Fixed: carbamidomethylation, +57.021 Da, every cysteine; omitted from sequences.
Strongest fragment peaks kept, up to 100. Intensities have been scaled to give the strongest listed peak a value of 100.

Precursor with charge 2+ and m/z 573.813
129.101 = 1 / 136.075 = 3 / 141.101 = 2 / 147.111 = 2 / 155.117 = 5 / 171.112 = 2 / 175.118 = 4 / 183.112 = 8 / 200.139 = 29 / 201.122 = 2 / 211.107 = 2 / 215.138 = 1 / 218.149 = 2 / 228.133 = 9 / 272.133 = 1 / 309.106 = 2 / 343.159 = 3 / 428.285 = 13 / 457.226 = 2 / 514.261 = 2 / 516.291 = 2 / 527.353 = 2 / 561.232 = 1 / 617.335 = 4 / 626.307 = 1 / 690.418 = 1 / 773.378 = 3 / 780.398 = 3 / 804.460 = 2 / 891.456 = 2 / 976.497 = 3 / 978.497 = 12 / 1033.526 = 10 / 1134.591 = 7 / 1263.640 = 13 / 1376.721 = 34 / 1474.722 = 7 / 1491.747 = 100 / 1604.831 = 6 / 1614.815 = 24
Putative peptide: IGGDNYVPLAK (firm, 99%)
Modifications: none
Intensity explained: 25%
Bond coverage: 9 of 10
Protein match: Protein disulfide-isomerase (GSPATT00038399001, A0CHN0)
Location: 71-81
Taxon: Paramecium tetraurelia
Assigned peaks: y1-H2O = 129.101; Y immonium = 136.075; y1 = 147.111; b2 = 171.112; a3 = 200.139; y2-NH3 = 201.122; y2 = 218.149; b3 = 228.133; b4 = 343.159; y4 = 428.285; y5 = 527.353; y6 = 690.418; y7 = 804.460; y9 = 976.497; y10 = 1033.526
Probable second peptide in the scan: NLDIERPTYTNLNR (3+, m/z 573.63): y1 = 175.118; y4 = 516.291; y5 = 617.335; y6 = 780.398; y8 = 978.497; y9 = 1134.591; y10 = 1263.640; y11 = 1376.721; y12 = 1491.747; y13 = 1604.831

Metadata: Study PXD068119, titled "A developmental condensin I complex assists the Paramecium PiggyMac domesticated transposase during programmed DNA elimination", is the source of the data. The sample derives from Paramecium tetraurelia. Proximity-labelled proteins separated in gel; plugs destained, reduced (DTT), alkylated (IAA), trypsin digested, ZipTip desalted; nano-LC C18 98-min gradient on Q Exactive Plus, positive mode, Top20 HCD DDA. Proteins were proteolysed with trypsin.